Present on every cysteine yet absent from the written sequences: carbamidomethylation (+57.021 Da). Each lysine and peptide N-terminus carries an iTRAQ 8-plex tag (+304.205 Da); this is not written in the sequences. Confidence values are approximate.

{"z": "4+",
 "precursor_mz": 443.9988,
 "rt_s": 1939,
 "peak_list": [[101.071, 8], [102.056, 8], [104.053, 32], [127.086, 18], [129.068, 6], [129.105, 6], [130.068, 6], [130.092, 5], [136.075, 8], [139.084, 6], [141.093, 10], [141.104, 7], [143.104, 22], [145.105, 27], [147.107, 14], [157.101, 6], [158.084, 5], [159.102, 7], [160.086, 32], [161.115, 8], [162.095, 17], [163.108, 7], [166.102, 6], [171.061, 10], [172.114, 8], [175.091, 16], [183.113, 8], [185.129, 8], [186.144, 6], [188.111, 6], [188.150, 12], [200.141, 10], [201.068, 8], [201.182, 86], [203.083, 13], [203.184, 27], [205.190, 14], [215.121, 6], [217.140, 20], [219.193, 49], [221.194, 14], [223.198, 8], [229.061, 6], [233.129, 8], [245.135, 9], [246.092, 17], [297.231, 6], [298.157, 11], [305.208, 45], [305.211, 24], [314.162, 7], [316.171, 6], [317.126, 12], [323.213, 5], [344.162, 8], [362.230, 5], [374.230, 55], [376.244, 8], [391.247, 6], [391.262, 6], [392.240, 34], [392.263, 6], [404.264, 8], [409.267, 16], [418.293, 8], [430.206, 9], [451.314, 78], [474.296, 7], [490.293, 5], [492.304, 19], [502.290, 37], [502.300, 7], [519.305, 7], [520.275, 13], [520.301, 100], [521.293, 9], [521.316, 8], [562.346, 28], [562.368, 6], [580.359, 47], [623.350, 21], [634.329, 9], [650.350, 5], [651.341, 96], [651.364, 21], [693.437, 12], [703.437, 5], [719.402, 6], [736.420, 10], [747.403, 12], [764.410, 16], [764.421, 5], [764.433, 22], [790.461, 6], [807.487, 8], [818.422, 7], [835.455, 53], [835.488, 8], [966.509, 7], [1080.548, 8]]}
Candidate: SQMLAMNIEK
Assignment confidence: near certain, 99%
Modified residues: only the fixed ones | Error: -7.0 ppm | Protein: Eukaryotic translation initiation factor 3 subunit E (Eif3e, P60229) | Residues: 415-424 | Order taken from the database: none
Annotated peaks: 451.314 y1, 580.359 y2, 693.437 y3, 807.487 y4, 392.240 b1, 520.301 b2, 651.341 b3, 764.433 b4, 835.455 b5, 966.509 b6, 1080.548 b7, 562.346 y2-H2O, 790.461 y4-NH3, 502.290 b2-H2O, 634.329 b3-NH3, 747.403 b4-NH3, 492.304 a2, 623.350 a3, 317.126 AMN internal, 101.071 immonium Q, 102.056 immonium E, 104.053 immonium M, 305.211 intact tag

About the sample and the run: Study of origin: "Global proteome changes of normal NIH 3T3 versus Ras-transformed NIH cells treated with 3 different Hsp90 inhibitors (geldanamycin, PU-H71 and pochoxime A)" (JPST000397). The biological material was derived from Mus musculus. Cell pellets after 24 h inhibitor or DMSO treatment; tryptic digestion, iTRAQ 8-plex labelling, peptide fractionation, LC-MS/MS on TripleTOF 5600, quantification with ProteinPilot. Experimental condition: material: cultured fibroblast cells; time: 24 h treatment; medium: DMEM with 10% fetal bovine serum; mixed in run: normal NIH-3T3 and Ras-transformed NIH-3T3 cells treated with vehicle (DMSO), geldanamycin, PU-H71 or pochoxime A. Enzyme: trypsin. Measurements were performed with TripleTOF 5600 as the instrument.